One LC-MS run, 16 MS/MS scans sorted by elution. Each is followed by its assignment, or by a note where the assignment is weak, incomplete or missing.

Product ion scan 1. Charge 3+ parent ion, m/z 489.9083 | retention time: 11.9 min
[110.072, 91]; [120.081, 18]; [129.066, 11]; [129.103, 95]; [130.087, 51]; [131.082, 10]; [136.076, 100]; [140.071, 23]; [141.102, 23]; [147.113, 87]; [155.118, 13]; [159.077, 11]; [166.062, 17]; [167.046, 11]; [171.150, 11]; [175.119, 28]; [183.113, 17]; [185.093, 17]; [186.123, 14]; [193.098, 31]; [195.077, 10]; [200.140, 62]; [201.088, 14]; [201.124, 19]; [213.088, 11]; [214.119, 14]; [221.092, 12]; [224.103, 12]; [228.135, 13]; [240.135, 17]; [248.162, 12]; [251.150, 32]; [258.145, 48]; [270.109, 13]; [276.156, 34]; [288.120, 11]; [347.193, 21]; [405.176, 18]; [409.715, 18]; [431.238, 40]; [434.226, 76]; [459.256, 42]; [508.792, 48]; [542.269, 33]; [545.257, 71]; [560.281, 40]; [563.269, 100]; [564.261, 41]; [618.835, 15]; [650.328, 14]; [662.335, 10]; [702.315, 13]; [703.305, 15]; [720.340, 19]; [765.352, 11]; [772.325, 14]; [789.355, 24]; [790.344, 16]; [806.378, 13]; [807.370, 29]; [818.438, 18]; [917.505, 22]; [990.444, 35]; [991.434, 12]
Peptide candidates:
1. NIIHGSD(-h2o)SVESAEK (0.30)
2. NIIHGS(-h2o)DSVESAEK (0.30)
3. NIIHGSDS(-h2o)VESAEK (0.30)
The fragments leave the site open.
Measured neutral mass: 1466.703 Da
Assignments under the best match:
mz,ion
110.072,immonium H
129.103,y1-H2O
130.087,y1-NH3
131.082,int. SA-CO
147.113,y1
159.077,int. SA
200.140,a2
201.088,int. AE
228.135,b2
251.150,int. IH
258.145,y2-H2O
270.109,int. ESA-H2O
276.156,y2
288.120,int. ESA
347.193,y3
434.226,y4
545.257,y5-H2O
563.269,y5
662.335,y6
702.315,b7-NH3
789.355,b8-NH3
806.378,b8
990.444,y10

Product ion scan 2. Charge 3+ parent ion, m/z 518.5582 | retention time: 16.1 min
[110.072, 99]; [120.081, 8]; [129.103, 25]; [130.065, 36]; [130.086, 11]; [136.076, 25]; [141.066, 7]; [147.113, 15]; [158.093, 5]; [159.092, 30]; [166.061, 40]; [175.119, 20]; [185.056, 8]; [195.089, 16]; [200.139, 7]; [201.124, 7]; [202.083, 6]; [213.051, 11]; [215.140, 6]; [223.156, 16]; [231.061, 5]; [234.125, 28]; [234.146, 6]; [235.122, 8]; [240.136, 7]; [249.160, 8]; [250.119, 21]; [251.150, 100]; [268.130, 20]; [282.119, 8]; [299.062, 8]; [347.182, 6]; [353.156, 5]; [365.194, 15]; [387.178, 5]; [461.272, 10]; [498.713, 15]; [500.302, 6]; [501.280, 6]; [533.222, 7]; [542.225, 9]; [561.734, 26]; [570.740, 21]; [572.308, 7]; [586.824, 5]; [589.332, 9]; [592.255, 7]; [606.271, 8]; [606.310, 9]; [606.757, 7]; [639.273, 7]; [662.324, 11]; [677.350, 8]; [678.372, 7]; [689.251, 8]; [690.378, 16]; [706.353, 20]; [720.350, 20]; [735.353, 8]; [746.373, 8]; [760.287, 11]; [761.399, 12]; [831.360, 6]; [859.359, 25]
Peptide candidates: unknown
Measured neutral mass: 1552.653 Da

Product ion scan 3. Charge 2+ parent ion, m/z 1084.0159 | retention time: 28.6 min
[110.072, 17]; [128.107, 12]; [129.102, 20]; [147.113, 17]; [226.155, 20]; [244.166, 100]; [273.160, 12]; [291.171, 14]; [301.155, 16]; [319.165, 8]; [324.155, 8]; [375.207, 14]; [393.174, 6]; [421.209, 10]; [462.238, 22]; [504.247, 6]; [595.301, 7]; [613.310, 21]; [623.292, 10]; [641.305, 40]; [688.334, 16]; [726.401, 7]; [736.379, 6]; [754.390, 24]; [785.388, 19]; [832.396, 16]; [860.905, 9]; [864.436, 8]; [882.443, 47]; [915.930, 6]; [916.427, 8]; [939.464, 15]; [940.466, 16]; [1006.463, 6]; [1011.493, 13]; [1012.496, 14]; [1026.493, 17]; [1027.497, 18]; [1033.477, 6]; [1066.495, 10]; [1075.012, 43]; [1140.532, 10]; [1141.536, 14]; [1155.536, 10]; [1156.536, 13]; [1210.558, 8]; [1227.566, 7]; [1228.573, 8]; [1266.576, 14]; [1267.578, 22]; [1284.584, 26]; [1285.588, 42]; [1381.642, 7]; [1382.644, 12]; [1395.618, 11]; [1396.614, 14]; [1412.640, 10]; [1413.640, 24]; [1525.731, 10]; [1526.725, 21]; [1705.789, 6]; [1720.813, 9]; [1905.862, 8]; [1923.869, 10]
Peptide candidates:
1. (carb)-LYQGHLQEESGPPPESMPK (0.30)
Measured neutral mass: 2166.017 Da
Assignments:
mz,ion
110.072,immonium H
129.102,a1
147.113,y1
226.155,y2-H2O
244.166,y2
324.155,int. PPE
375.207,y3
421.209,int. PPPE
462.238,y4
688.334,y6
785.388,y7
864.436,y8-H2O
882.443,y8
915.930,y17-NH3²⁺
916.427,y17-NH3²⁺ M+1
939.464,y9
940.466,y9 M+1
1012.496,b8
1026.493,y10
1027.497,y10 M+1
1075.012,p-H2O²⁺
1141.536,b9
1155.536,y11
1156.536,y11 M+1
1210.558,b10-H2O
1228.573,b10
1266.576,y12-H2O
1267.578,b11-H2O
1284.584,y12
1285.588,b11
1382.644,b12
1395.618,y13-NH3
1396.614,y13-NH3 M+1
1412.640,y13
1525.731,y14
1705.789,b15
1905.862,b17-H2O
1923.869,b17

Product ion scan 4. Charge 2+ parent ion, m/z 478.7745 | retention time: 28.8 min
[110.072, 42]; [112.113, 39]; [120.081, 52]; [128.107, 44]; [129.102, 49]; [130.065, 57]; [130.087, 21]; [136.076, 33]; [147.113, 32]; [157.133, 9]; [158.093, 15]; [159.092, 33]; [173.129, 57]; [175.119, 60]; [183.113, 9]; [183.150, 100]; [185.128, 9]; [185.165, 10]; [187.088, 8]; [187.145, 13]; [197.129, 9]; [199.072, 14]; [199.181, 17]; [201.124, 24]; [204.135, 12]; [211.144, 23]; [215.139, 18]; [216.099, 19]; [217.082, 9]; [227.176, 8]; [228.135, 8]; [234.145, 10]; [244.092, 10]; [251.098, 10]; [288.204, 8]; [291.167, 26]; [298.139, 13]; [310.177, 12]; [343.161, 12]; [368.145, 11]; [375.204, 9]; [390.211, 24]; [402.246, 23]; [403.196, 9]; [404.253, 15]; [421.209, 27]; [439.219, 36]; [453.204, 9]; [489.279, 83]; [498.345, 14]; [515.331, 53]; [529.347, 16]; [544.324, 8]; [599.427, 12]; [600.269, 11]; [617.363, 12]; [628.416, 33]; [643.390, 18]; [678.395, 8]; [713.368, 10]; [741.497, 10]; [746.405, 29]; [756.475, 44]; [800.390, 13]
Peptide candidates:
1. (+26)-ALENVLSGK (0.70)
Measured neutral mass: 955.534 Da
Assignments:
mz,ion
129.102,y1-H2O
130.087,y1-NH3
147.113,y1
183.150,a2
204.135,y2
211.144,b2
291.167,y3
404.253,y4
617.363,y6
746.405,y7

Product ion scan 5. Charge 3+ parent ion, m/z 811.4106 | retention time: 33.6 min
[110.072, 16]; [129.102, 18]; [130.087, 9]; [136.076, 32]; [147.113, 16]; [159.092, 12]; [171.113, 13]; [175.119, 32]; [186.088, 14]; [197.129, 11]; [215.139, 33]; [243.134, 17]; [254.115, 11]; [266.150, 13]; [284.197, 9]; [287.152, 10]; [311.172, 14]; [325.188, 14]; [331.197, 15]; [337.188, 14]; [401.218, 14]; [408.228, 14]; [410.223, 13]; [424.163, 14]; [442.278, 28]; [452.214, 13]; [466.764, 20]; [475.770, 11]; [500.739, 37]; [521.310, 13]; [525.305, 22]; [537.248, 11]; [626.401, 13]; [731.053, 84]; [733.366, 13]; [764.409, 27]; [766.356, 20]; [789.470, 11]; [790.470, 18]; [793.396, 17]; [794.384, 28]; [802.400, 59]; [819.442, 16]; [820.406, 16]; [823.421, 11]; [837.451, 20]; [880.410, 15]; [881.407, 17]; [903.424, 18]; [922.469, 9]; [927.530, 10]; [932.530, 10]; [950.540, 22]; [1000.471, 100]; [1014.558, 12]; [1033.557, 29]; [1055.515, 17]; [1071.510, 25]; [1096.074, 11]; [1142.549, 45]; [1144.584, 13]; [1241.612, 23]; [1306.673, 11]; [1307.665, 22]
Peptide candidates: not identified
Measured neutral mass: 2431.210 Da

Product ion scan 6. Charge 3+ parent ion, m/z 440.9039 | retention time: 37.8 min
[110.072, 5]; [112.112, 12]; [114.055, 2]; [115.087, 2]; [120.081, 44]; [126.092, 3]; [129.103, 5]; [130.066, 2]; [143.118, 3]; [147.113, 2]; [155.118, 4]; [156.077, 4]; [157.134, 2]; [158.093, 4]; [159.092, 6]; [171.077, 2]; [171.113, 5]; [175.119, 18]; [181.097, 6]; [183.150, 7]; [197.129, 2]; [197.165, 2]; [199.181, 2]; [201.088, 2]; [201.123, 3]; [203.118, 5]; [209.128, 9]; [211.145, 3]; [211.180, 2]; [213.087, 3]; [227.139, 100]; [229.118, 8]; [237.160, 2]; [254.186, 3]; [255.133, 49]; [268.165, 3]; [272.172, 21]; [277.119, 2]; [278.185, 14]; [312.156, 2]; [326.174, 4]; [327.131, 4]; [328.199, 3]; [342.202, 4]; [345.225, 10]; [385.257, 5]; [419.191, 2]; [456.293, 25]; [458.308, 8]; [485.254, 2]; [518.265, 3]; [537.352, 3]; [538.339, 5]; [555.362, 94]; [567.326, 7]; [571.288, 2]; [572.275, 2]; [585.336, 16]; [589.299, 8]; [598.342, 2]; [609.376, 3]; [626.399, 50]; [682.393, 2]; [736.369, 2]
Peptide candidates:
1. (ac)-KFAEAFEAIPR (0.70)
Measured neutral mass: 1319.690 Da
Assignments:
mz,ion
120.081,immonium F
143.118,a1
158.093,y1-NH3
171.113,b1
175.119,y1
272.172,y2
385.257,y3
419.191,int. FAEA
456.293,y4
518.265,b4
567.326,y5-H2O
571.288,b5-H2O
572.275,b5-NH3
585.336,y5
589.299,b5
736.369,b6

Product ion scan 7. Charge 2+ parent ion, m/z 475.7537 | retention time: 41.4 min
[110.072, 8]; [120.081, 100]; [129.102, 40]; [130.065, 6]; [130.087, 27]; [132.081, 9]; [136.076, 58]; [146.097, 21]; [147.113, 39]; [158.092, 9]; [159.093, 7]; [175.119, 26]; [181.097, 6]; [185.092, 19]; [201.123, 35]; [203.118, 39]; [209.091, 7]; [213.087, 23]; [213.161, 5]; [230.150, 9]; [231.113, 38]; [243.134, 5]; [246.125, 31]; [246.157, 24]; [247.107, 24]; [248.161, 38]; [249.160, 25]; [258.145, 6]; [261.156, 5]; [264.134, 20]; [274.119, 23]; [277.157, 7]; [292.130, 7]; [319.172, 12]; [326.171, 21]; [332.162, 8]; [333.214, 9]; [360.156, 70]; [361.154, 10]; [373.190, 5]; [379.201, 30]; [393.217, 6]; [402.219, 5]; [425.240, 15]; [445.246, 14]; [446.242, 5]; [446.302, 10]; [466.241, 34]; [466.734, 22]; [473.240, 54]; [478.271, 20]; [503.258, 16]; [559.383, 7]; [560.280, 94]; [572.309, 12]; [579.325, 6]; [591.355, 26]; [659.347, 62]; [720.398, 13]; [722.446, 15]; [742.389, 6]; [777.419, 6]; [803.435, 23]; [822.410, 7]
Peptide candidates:
1. (+26)-FGELVMTK (0.85)
Error: -1.5 ppm
Intensity explained: 44%
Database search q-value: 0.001
Measured neutral mass: 949.493 Da
Order not shown by the fragments: none
Assignments:
mz,ion
120.081,immonium F
129.102,y1-H2O
130.087,y1-NH3
146.097,a1
147.113,y1
203.118,a2
230.150,y2-H2O
231.113,b2
248.161,y2
332.162,a3
360.156,b3
379.201,y3
445.246,a4
473.240,b4
478.271,y4
572.309,b5
591.355,y5
720.398,y6
777.419,y7

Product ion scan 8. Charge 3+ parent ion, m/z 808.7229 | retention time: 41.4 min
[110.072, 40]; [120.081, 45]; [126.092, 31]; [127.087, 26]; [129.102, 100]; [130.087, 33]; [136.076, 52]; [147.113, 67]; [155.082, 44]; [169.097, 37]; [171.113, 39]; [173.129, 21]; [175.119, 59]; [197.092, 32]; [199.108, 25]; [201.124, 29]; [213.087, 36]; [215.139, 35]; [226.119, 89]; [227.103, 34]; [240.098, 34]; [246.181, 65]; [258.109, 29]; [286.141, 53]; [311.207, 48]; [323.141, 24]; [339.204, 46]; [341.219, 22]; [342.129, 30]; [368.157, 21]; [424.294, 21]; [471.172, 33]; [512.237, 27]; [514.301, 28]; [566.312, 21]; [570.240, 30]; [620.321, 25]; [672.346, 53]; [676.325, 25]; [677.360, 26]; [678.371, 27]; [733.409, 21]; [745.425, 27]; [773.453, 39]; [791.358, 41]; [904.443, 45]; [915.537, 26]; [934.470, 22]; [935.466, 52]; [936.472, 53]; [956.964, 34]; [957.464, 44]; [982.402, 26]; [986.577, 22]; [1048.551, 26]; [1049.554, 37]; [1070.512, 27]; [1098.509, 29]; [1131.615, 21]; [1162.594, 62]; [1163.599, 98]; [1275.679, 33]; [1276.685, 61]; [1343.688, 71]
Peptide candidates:
1. (ac)-KDPEPEDEVPDVKLDWEDVK (0.90)
Error: +3.6 ppm
Intensity explained: 35%
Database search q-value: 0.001
Measured neutral mass: 2423.147 Da
Order not shown by the fragments: P3-E4, P5-E8, P10-D11, V12-K13, W16-D18
Assignments:
mz,ion
129.102,y1-H2O
130.087,y1-NH3
147.113,y1
171.113,b1
246.181,y2
286.141,b2
342.129,int. DPE
471.172,int. EPED
512.237,b4
566.312,y9²⁺
570.240,int. PEDEV
672.346,y11²⁺
676.325,y5
791.358,y6
904.443,y7
956.964,y16²⁺
957.464,y16²⁺ M+1
982.402,b8
1131.615,y9
1343.688,y11

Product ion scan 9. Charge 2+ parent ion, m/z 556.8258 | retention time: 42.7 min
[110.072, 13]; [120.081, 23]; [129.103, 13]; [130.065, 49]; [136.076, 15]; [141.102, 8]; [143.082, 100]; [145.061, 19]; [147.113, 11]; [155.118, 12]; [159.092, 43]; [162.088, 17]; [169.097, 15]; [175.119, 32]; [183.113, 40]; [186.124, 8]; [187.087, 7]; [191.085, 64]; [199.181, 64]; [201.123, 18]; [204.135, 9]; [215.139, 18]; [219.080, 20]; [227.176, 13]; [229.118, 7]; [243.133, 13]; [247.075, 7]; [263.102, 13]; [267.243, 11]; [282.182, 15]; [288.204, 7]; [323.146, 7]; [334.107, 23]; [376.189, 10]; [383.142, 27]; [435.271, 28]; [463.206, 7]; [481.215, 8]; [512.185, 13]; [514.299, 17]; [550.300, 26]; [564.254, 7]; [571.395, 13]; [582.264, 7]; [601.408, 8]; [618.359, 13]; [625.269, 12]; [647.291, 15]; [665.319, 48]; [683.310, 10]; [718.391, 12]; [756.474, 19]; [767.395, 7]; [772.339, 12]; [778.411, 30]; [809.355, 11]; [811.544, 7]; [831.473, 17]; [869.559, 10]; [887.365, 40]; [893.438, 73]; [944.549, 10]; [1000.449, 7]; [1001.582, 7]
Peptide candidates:
1. (+26)-VGVIGFPNVGK (0.35)
Measured neutral mass: 1111.637 Da
Assignments:
mz,ion
120.081,immonium F
129.103,y1-H2O
147.113,y1
155.118,a2
183.113,b2
186.124,y2-H2O
204.135,y2
282.182,b3
514.299,y5
718.391,y7
831.473,y8

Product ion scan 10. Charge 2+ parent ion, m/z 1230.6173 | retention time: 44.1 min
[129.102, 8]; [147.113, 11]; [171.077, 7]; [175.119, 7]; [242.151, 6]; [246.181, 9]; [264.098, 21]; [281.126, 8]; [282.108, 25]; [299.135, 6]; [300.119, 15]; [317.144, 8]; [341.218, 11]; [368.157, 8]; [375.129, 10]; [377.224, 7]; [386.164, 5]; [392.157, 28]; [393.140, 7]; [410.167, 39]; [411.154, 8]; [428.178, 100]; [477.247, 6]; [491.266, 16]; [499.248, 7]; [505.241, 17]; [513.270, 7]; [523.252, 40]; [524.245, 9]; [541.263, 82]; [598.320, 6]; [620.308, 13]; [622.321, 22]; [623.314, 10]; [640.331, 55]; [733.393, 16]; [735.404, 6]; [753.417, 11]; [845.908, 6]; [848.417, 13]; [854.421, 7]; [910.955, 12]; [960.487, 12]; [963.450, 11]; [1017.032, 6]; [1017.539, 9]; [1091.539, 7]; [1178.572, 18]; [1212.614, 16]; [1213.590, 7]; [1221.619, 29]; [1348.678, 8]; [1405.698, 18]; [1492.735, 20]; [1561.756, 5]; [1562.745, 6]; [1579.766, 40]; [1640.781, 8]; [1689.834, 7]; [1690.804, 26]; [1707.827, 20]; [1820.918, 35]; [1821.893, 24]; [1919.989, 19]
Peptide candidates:
1. (ac)-EQQIVIQSSGGLSKDDIENMVK (0.75)
Measured neutral mass: 2459.220 Da
Assignments:
mz,ion
129.102,y1-H2O
147.113,y1
242.151,int. QI
246.181,y2
282.108,b2-H2O
300.119,b2
341.218,int. QIV
377.224,y3
410.167,b3-H2O
411.154,b3-NH3
428.178,b3
491.266,y4
513.270,a4
523.252,b4-H2O
541.263,b4
620.308,y5
622.321,b5-H2O
640.331,b5
733.393,y6
735.404,b6-H2O
753.417,b6
845.908,y16-NH3²⁺
848.417,y7
854.421,y16²⁺
910.955,y17²⁺
960.487,y18²⁺
963.450,y8
1017.032,y19²⁺
1017.539,y19²⁺ M+1
1091.539,y9
1178.572,y10
1221.619,p-H2O²⁺
1348.678,y12
1405.698,y13
1492.735,y14
1561.756,y15-H2O
1562.745,y15-NH3
1579.766,y15
1689.834,y16-H2O
1690.804,y16-NH3
1707.827,y16
1820.918,y17
1919.989,y18

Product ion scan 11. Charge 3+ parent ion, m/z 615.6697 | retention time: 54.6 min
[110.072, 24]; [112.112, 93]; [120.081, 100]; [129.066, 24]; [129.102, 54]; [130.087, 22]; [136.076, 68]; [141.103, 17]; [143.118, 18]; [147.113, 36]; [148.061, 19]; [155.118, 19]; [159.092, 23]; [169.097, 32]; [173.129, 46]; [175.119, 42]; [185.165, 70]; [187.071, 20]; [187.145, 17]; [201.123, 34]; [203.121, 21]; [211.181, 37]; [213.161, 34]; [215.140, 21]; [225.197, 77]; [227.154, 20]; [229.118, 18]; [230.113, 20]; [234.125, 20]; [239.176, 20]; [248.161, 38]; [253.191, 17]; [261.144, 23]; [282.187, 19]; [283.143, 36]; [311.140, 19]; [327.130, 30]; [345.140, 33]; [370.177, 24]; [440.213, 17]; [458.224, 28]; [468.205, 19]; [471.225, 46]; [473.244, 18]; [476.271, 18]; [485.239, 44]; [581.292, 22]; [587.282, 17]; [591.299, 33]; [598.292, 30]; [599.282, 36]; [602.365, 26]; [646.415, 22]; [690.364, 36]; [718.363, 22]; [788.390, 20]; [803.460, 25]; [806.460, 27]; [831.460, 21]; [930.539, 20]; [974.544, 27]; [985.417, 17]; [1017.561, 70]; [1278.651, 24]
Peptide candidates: none found
Measured neutral mass: 1843.987 Da

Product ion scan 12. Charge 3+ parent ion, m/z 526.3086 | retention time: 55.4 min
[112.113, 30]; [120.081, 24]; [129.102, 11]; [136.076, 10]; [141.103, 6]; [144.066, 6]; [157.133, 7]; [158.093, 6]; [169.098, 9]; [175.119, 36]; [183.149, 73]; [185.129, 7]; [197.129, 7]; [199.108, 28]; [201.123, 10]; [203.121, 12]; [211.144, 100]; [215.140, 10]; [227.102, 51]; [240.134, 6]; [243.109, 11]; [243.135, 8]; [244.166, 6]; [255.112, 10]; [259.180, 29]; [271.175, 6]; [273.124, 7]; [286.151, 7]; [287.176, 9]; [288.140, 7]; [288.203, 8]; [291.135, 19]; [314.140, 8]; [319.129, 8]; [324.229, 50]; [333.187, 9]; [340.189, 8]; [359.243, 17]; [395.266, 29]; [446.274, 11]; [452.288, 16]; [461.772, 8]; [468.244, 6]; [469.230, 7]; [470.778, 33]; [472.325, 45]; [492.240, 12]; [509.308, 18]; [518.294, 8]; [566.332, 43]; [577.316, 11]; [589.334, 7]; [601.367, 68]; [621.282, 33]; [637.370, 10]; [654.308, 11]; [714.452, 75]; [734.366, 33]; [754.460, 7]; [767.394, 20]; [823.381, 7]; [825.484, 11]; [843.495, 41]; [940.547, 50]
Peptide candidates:
1. (+26)-ALIAGGGAPEIELALR (0.90)
Error: +3.5 ppm
Intensity explained: 69%
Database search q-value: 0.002
Measured neutral mass: 1575.904 Da
Order not shown by the fragments: A1-L2
Assignments:
mz,ion
141.103,int. AP-CO
157.133,int. IA-CO
158.093,y1-NH3
169.098,int. AP
175.119,y1
183.149,a2
185.129,int. IA
199.108,int. PE-CO
211.144,b2
215.140,int. EI-CO
227.102,int. PE
243.109,int. AGGG
243.135,int. EI
271.175,y2-NH3
288.203,y2
324.229,b3
340.189,int. PEI
359.243,y3
395.266,b4
452.288,b5
461.772,y8-H2O²⁺
469.230,int. PEIE
470.778,y8²⁺
472.325,y4
509.308,b6
566.332,b7
601.367,y5
637.370,b8
714.452,y6
825.484,y7-H2O
843.495,y7
940.547,y8

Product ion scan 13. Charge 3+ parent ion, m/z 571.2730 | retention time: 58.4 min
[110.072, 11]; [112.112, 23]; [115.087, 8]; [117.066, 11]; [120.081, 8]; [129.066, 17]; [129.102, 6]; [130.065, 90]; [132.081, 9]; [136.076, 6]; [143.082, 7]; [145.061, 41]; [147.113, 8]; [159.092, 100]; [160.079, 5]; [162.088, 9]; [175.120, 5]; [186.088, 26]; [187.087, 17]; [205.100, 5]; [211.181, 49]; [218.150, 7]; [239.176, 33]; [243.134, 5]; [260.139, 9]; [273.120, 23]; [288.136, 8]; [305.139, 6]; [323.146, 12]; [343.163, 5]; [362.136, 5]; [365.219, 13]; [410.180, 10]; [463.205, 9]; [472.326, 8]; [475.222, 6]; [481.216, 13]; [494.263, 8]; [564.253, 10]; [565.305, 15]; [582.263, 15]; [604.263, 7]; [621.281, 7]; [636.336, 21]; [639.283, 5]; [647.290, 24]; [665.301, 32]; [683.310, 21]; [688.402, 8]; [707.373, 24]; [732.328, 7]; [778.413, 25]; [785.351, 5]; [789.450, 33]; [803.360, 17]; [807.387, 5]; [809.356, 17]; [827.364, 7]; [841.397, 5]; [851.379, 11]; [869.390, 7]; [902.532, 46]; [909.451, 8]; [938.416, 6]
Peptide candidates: not identified
Measured neutral mass: 1710.797 Da

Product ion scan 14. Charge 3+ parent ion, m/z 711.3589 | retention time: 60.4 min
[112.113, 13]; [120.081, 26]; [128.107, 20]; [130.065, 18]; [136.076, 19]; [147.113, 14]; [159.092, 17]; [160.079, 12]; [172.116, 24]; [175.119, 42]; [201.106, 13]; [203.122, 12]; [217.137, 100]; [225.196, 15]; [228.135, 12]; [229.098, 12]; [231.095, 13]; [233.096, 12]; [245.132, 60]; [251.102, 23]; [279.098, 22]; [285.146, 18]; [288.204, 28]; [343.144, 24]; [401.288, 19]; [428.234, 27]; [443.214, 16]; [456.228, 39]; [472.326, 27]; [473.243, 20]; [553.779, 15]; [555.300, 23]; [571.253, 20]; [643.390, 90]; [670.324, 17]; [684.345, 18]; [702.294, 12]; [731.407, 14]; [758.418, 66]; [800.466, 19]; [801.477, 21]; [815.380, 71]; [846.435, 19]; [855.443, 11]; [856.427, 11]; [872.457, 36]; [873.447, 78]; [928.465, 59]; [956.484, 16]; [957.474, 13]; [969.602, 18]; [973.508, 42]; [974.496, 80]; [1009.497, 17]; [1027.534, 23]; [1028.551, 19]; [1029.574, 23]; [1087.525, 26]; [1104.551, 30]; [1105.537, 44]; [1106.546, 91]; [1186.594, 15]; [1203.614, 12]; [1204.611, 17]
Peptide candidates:
1. MLLDPMGGIVMTN(deam)DGNAILR (0.80)
2. MLLDPMGGIVMTNDGNAILR isolated at M+1 (0.15)
The 1 Da shift has two readings: isotope or deamidation.
Measured neutral mass: 2131.055 Da
Assignments under the best match:
mz,ion
175.119,y1
217.137,a2
228.135,int. GGI
233.096,int. MT
245.132,b2
288.204,y2
343.144,int. PMGG
401.288,y3
456.228,int. PMGGI
472.326,y4
473.243,b4
555.300,int. PMGGIV
643.390,y6
758.418,y7
815.380,b8
873.447,y8
928.465,b9
956.484,y9-H2O
957.474,y9-NH3
974.496,y9
1027.534,b10
1087.525,y10-H2O
1105.537,y10
1186.594,y11-H2O
1204.611,y11

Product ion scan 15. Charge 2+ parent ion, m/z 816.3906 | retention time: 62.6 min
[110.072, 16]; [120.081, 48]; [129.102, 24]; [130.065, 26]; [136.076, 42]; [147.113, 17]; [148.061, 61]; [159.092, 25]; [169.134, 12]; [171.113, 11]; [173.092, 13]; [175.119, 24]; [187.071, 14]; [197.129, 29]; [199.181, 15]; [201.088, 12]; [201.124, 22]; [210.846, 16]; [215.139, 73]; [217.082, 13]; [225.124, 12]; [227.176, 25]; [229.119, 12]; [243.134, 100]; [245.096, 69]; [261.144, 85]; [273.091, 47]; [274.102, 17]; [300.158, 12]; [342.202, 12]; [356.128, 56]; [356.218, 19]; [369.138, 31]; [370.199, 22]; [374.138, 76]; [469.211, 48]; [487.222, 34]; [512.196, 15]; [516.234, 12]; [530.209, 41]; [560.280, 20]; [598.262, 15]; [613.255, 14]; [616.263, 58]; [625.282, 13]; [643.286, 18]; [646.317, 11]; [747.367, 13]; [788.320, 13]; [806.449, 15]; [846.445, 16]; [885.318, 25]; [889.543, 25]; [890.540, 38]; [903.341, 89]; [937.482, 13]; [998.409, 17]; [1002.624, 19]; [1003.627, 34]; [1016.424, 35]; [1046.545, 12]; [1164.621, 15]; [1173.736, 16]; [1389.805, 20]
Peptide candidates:
1. (+26)-DMTLEGDDLILEIE (0.90)
Error: +1.1 ppm
Intensity explained: 56%
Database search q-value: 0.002
Measured neutral mass: 1630.767 Da
Order not shown by the fragments: D1-M2, G6-D7, I10-E12
Assignments:
mz,ion
148.061,y1
187.071,int. EG
197.129,int. TL-H2O
199.181,int. LI-CO
201.124,int. DL-CO
215.139,int. TL
227.176,int. LI
229.119,int. DL
243.134,y2-H2O
245.096,a2
261.144,y2
273.091,b2
300.158,int. LEG
342.202,int. DLI
356.128,b3-H2O
356.218,int. ILE
374.138,b3
469.211,b4-H2O
487.222,b4
616.263,b5
788.320,b7
903.341,b8
998.409,b9-H2O
1016.424,b9

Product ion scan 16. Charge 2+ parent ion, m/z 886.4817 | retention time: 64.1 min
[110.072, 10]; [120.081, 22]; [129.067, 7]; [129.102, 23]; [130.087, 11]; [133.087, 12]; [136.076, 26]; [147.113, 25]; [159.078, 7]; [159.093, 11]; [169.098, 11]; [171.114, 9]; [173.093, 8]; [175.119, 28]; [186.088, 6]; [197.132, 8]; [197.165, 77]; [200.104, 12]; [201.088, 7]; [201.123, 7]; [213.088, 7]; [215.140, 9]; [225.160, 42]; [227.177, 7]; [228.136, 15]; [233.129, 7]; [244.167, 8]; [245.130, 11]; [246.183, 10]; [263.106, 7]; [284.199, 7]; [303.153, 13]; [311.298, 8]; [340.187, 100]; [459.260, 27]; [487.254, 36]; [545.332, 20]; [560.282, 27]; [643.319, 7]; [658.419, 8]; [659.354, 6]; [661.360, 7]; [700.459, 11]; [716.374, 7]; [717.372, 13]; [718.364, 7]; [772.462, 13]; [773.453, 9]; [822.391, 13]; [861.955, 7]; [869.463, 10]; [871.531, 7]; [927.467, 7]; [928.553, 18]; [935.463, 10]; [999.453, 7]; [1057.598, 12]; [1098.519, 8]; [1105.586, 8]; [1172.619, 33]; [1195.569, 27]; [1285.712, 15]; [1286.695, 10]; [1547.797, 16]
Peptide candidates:
1. (+26)-VVDFIDEGVNIGLEVK (0.85)
Error: +4.8 ppm
Intensity explained: 56%
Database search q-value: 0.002
Measured neutral mass: 1770.949 Da
Order not shown by the fragments: V1-V2, G12-E14
Assignments:
mz,ion
120.081,immonium F
129.102,y1-H2O
130.087,y1-NH3
147.113,y1
171.114,int. IG
197.165,a2
225.160,b2
228.136,int. NI
246.183,y2
263.106,int. DF
284.199,int. IGL
340.187,b3
459.260,a4
487.254,b4
545.332,y5
658.419,y6
772.462,y7
871.531,y8
928.553,y9
1057.598,y10
1172.619,y11
1285.712,y12
1547.797,y14

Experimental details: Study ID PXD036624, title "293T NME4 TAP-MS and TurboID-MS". Material from Homo sapiens was analysed. Sample details: strain: HEK293T; material: cells; treatment: bait: NME4. Digested with trypsin. Note that the data were acquired on Q Exactive HF with HCD fragmentation.